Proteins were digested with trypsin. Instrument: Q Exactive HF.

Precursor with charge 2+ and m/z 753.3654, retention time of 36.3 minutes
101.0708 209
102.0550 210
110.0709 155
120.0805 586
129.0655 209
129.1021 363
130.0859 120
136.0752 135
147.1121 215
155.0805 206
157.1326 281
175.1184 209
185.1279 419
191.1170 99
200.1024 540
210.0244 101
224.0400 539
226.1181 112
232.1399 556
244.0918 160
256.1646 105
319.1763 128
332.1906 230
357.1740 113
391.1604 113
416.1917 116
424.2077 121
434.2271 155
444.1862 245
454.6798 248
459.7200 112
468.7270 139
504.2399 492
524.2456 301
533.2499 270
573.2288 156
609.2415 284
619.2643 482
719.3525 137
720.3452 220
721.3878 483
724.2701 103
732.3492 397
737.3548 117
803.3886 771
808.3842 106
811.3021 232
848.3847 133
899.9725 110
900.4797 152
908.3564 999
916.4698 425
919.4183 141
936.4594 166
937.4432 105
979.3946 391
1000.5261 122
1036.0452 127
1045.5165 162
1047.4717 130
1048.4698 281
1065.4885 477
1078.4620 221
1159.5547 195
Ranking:
  GAAFNEIAIDGDNAK (99%)
Modified residues: none
Chemical formula: C64H100N18O24
Calculated mass: 1504.7158 Da
Mass error: +0.3 ppm
Order not shown by the fragments: G1-A2, G11-D12, N13-A14
Labelled peaks: y1 147.1121, y3 332.1906, y5 504.2399, y6 619.2643, y7 732.3492, y8 803.3886, y9 916.4698, y10 1045.5165, y11 1159.5547, b2 129.0655, b3 200.1024, y1-H2O 129.1021, y1-NH3 130.0859, b5-NH3 444.1862, b6-NH3 573.2288, a2 101.0708, internal-NEI 357.1740, internal-FNE 391.1604, immonium E 102.0550, immonium F 120.0805